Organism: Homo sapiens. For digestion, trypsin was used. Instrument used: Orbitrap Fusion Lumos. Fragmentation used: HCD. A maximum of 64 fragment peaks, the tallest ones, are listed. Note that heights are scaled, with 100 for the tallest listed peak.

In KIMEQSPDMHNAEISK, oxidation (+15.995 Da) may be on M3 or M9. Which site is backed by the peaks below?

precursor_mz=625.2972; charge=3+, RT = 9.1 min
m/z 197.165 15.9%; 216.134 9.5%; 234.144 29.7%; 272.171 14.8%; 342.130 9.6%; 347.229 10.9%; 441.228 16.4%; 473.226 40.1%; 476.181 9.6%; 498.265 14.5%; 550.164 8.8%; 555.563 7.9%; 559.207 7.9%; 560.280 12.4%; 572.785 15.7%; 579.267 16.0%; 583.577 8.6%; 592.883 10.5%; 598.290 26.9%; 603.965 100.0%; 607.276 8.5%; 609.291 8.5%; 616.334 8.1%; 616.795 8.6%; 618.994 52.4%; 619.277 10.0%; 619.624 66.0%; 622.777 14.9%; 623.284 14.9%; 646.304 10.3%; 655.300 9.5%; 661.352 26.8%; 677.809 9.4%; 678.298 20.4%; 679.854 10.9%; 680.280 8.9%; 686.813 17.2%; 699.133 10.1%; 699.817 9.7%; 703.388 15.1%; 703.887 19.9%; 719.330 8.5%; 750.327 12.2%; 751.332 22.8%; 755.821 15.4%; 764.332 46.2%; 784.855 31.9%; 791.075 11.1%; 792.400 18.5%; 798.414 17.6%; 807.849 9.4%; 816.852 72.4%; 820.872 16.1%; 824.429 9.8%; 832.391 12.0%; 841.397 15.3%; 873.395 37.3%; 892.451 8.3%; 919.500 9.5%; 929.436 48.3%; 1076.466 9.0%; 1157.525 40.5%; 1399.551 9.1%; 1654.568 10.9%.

M9 carries the modification: KIMEQSPDM[Oxidation]HNAEISK. It is M9, and not M3, that fits y12++ at 686.813, y13++ at 751.332 and y10 at 1157.525.

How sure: almost certain, 99%
Peak identities: 234.144 -> y2; 347.229 -> y3; 661.352 -> y6; 798.414 -> y7; 473.226 -> y8++; 1157.525 -> y10; 579.267 -> y10++; 622.777 -> y11++; 686.813 -> y12++; 751.332 -> y13++; 816.852 -> y14++; 873.395 -> y15++; 929.436 -> b8; 1076.466 -> b9; 607.276 -> b10++; 699.817 -> b12++; 764.332 -> b13++; 820.872 -> b14++; 216.134 -> y2-H2O; 441.228 -> y8-CH4SO++; 677.809 -> y12-H2O++; 678.298 -> y12-NH3++; 719.330 -> y13-CH4SO++; 784.855 -> y14-CH4SO++; 807.849 -> y14-H2O++; 841.397 -> y15-CH4SO++; 755.821 -> b13-NH3++; 603.965 -> precursor-CH4SO+++; 619.624 -> precursor-NH3+++; 476.181 -> internal MEQS; 623.284 -> y11++ M+1